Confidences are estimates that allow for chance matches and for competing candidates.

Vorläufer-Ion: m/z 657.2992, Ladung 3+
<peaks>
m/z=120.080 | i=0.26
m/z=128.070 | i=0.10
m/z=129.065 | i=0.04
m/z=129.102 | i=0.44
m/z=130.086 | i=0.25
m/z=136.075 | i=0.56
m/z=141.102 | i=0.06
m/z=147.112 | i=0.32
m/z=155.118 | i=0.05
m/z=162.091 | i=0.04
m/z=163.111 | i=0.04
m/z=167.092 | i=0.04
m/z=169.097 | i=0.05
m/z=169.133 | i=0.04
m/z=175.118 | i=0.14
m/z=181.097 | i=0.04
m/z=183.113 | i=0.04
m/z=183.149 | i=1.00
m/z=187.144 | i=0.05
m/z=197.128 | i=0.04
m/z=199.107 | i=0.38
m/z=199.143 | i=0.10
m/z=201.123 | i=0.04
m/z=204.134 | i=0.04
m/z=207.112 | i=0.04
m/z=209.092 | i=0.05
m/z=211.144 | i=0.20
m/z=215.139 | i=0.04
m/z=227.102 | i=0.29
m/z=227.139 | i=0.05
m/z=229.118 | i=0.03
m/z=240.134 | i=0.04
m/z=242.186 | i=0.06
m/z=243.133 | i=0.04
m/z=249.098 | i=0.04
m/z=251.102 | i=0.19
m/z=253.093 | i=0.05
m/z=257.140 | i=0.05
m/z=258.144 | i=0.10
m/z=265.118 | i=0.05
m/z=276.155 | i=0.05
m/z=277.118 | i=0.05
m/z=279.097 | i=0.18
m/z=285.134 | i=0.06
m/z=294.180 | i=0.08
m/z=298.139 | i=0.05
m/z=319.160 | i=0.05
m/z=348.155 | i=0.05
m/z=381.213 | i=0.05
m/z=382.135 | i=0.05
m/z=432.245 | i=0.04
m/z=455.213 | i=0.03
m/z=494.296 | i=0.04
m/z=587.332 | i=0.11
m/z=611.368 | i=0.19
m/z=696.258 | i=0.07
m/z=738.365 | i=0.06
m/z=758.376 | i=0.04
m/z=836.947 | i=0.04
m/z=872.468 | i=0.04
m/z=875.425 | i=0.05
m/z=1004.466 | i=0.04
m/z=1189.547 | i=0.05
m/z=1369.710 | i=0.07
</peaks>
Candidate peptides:
1. [Delta:H(2)C(2)]-ALYDYEGQEHDELSFK: fairly high, 85%
PTMs: an acetaldehyde adduct on the N-terminus
Calculated mass: 1968.8741 Da
Precursor error: +0.8 ppm
Share of listed intensity explained: 57%
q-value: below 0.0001
Protein match: Protein kinase C and casein kinase substrate in neurons protein 2 (PACSIN2, Q9UNF0)
Location: 433-448
Protein's organism: Homo sapiens
Neutral mass: 1968.876 Da
Stretches of unproven order: A1-L2, Y3-E6, G7-Q8, D11-E12
Peak assignments:
<peaks>
m/z=120.080 | i=0.26 | label=immonium F
m/z=128.070 | i=0.10 | label=?
m/z=129.065 | i=0.04 | label=?
m/z=129.102 | i=0.44 | label=y1-H2O
m/z=130.086 | i=0.25 | label=y1-NH3
m/z=136.075 | i=0.56 | label=immonium Y
m/z=141.102 | i=0.06 | label=?
m/z=147.112 | i=0.32 | label=y1
m/z=155.118 | i=0.05 | label=?
m/z=162.091 | i=0.04 | label=?
m/z=163.111 | i=0.04 | label=?
m/z=167.092 | i=0.04 | label=?
m/z=169.097 | i=0.05 | label=?
m/z=169.133 | i=0.04 | label=?
m/z=175.118 | i=0.14 | label=?
m/z=181.097 | i=0.04 | label=?
m/z=183.113 | i=0.04 | label=int(LS-H2O)
m/z=183.149 | i=1.00 | label=a2
m/z=187.144 | i=0.05 | label=?
m/z=197.128 | i=0.04 | label=?
m/z=199.107 | i=0.38 | label=?
m/z=199.143 | i=0.10 | label=?
m/z=201.123 | i=0.04 | label=int(LS)
m/z=204.134 | i=0.04 | label=?
m/z=207.112 | i=0.04 | label=?
m/z=209.092 | i=0.05 | label=?
m/z=211.144 | i=0.20 | label=b2
m/z=215.139 | i=0.04 | label=int(EL-CO)
m/z=227.102 | i=0.29 | label=?
m/z=227.139 | i=0.05 | label=?
m/z=229.118 | i=0.03 | label=?
m/z=240.134 | i=0.04 | label=?
m/z=242.186 | i=0.06 | label=?
m/z=243.133 | i=0.04 | label=int(EL)
m/z=249.098 | i=0.04 | label=?
m/z=251.102 | i=0.19 | label=int(YD-CO)
m/z=253.093 | i=0.05 | label=int(HD)
m/z=257.140 | i=0.05 | label=?
m/z=258.144 | i=0.10 | label=?
m/z=265.118 | i=0.05 | label=?
m/z=276.155 | i=0.05 | label=?
m/z=277.118 | i=0.05 | label=?
m/z=279.097 | i=0.18 | label=int(YD)
m/z=285.134 | i=0.06 | label=?
m/z=294.180 | i=0.08 | label=y2
m/z=298.139 | i=0.05 | label=?
m/z=319.160 | i=0.05 | label=?
m/z=348.155 | i=0.05 | label=?
m/z=381.213 | i=0.05 | label=y3
m/z=382.135 | i=0.05 | label=int(EHD)
m/z=432.245 | i=0.04 | label=?
m/z=455.213 | i=0.03 | label=?
m/z=494.296 | i=0.04 | label=y4
m/z=587.332 | i=0.11 | label=?
m/z=611.368 | i=0.19 | label=?
m/z=696.258 | i=0.07 | label=?
m/z=738.365 | i=0.06 | label=y6
m/z=758.376 | i=0.04 | label=?
m/z=836.947 | i=0.04 | label=?
m/z=872.468 | i=0.04 | label=?
m/z=875.425 | i=0.05 | label=y7
m/z=1004.466 | i=0.04 | label=y8
m/z=1189.547 | i=0.05 | label=y10
m/z=1369.710 | i=0.07 | label=?
</peaks>

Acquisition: The sample was prepared from Homo sapiens. Sample details: strain: OCI-AML5; material: cells. Proteolytic enzyme: trypsin. Note that the data were acquired on Q Exactive HF with HCD fragmentation.